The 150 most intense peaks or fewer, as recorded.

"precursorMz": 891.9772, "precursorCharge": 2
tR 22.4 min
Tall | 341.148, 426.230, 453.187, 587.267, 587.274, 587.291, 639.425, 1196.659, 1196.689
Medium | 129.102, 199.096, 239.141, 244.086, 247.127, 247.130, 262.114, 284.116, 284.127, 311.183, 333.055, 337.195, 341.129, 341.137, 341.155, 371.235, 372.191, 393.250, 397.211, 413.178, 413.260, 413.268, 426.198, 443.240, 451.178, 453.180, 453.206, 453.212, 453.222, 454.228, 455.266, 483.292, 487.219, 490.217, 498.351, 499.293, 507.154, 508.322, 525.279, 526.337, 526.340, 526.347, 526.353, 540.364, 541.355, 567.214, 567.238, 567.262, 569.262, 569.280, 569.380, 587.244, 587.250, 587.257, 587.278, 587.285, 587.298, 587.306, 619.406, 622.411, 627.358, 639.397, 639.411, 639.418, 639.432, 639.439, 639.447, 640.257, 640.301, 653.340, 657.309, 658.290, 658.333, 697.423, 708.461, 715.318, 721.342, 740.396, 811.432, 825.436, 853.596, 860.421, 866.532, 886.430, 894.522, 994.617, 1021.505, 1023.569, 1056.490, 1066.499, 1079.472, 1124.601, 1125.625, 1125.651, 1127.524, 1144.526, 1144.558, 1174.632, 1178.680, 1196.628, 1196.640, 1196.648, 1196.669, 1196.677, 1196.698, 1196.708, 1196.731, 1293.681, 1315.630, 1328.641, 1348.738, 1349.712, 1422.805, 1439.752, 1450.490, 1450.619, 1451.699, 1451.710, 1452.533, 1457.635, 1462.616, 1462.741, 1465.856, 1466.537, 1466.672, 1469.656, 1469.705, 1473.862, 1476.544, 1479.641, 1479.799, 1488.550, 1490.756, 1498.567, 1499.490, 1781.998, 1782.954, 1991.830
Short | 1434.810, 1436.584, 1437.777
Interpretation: VGKQLISGNLDAPEGGLD 99%
Formula: C76H127N21O28 | Theoretical neutral mass: 1781.9159 Da | Precursor mass error: +13.4 ppm | Share of listed intensity explained: 25% | Bond coverage: 11 of 17 | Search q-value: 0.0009 | Source protein: Integrin beta-2 (ITGB2, P05107) | Location: 221-238 | Taxon: Homo sapiens | Neutral mass: 1781.940 Da
Peak identities: {"587.267": "y6+", "1196.659": "b12+", "341.148": "internal PEGG", "284.127": "internal DAP", "526.337": "b5+", "1125.625": "b11+", "1178.680": "b12-H2O+", "247.127": "y2+", "639.418": "b6+", "454.228": "internal PEGGL", "1144.526": "y12+", "569.262": "y6-H2O+", "640.301": "y7-H2O+", "622.411": "b6-NH3+", "397.211": "internal LDAP", "371.235": "internal LISG", "129.102": "a2+", "1293.681": "b13+", "508.322": "b5-H2O+", "490.217": "y5+", "1127.524": "y12-NH3+", "1422.805": "b14+", "413.260": "b4+", "886.430": "y9+", "372.191": "internal ISGN", "825.436": "b17++", "740.396": "b15++", "708.461": "b7-H2O+", "658.290": "y7+", "1479.799": "b15+", "1462.741": "b15-NH3+"}

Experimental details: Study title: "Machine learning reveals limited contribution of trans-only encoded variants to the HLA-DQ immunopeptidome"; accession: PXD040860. Sampled organism(s): Homo sapiens. Sample conditions: run type: fraction series; strain: IHW09063; material: HLA-homozygous B lymphoblastoid cells; medium: RPMI with 15% fetal bovine serum and sodium pyruvate; extract: HLA-DQ-bound peptides (SPVL3 antibody affinity eluate); fraction: RP-HPLC fraction 20. Enzyme field: none; sample not digested. The peptides were measured on TripleTOF 5600.